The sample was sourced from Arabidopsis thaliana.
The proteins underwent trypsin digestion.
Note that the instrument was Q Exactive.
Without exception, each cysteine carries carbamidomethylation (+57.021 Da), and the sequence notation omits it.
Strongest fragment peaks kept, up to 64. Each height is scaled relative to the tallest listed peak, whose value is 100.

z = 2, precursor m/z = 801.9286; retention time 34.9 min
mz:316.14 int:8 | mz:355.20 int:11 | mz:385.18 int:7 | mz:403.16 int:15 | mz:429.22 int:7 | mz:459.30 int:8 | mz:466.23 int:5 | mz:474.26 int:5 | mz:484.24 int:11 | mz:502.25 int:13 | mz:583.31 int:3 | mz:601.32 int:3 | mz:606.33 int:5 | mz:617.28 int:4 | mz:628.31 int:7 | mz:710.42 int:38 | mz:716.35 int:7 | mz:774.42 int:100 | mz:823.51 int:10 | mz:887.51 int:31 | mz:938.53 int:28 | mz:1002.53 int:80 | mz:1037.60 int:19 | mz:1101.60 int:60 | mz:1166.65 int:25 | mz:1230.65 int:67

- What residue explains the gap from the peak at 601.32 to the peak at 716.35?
  A difference of 115.03 is observed; it matches aspartate (D), residue mass 115.03.

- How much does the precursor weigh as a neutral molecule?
  1601.843 Da, i.e. (m/z − 1.00728) × 2.

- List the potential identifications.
  1. VSSVEVDLPAM[+15.9949]LAQK (confidence 0.99)

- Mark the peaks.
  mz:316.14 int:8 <unknown> | mz:355.20 int:11 <b4-H2O> | mz:385.18 int:7 <unknown> | mz:403.16 int:15 <unknown> | mz:429.22 int:7 <internal-LPAM[+15.9949]> | mz:459.30 int:8 <y4> | mz:466.23 int:5 <unknown> | mz:474.26 int:5 <a5> | mz:484.24 int:11 <b5-H2O> | mz:502.25 int:13 <b5> | mz:583.31 int:3 <b6-H2O> | mz:601.32 int:3 <b6> | mz:606.33 int:5 <y5> | mz:617.28 int:4 <unknown> | mz:628.31 int:7 <internal-PAM[+15.9949]LAQ> | mz:710.42 int:38 <y7-CH4SO> | mz:716.35 int:7 <b7> | mz:774.42 int:100 <y7> | mz:823.51 int:10 <y8-CH4SO> | mz:887.51 int:31 <y8> | mz:938.53 int:28 <y9-CH4SO> | mz:1002.53 int:80 <y9> | mz:1037.60 int:19 <y10-CH4SO> | mz:1101.60 int:60 <y10> | mz:1166.65 int:25 <y11-CH4SO> | mz:1230.65 int:67 <y11>

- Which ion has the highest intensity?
  The ion y7 gives the peak at m/z 774.42; it corresponds to the last 7 residues (PAMLAQK), charge 1+.